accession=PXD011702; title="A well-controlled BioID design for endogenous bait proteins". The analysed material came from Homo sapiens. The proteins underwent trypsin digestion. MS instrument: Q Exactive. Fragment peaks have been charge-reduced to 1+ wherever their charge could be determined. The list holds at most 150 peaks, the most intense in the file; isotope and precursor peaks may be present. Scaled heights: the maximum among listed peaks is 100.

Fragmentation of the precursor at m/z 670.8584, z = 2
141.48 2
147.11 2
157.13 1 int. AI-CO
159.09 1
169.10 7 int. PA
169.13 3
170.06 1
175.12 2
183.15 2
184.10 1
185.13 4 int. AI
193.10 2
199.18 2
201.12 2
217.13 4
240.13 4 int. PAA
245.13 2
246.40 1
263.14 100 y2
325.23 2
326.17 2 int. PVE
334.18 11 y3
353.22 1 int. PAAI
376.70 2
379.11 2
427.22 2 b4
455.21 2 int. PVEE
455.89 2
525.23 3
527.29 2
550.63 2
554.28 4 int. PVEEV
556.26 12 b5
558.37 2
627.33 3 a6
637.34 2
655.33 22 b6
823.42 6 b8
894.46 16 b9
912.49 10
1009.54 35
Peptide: TPVEEVPAAIAPF
Probability correct: 99%
Molecular formula: C63H97N13O19
Calculated monoisotopic mass: 1339.7024 Da
Explained intensity: 69%
Protein match: Splicing factor 3B subunit 3 (SF3B3, Q15393)
Taxon: Homo sapiens
Measured neutral mass: 1339.702 Da
Peptide ends: one end was not made by the enzyme
Residues whose order the peaks leave open: T1-E4, P7-A8, P12-F13